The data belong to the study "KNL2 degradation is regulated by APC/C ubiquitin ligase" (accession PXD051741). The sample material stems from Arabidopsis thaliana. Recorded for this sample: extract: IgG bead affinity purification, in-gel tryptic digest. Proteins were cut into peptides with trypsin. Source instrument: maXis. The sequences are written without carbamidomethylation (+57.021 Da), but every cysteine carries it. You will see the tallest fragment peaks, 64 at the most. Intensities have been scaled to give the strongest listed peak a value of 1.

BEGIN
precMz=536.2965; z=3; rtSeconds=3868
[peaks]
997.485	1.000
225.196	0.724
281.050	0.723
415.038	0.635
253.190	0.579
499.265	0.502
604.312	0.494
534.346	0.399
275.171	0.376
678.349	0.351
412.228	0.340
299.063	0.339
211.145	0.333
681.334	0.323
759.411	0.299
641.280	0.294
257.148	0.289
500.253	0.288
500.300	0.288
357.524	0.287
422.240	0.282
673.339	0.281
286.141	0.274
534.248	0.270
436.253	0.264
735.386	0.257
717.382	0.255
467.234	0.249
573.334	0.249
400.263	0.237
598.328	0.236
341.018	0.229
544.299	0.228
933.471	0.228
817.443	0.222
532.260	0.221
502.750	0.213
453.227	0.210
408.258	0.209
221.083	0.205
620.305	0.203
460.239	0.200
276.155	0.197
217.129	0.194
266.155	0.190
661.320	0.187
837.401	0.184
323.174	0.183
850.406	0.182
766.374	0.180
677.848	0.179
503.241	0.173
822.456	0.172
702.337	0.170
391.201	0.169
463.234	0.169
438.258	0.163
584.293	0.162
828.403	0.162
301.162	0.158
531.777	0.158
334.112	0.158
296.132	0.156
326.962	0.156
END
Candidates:
- [+26.0157]-ILFPIFDHVSHAGK	80%
Fragment matches:
| m/z | ion |
|---|---|
| 997.485 | y9 |
| 225.196 | a2 |
| 253.190 | b2 |
| 499.265 | y5 |
| 604.312 | y11(2+) |
| 275.171 | y3 |
| 412.228 | y4 |
| 735.386 | y7 |
| 717.382 | y7-H2O |
| 400.263 | b3 |
| 598.328 | y6 |
| 850.406 | y8 |
| 677.848 | y12(2+) |
| 296.132 | int SHA |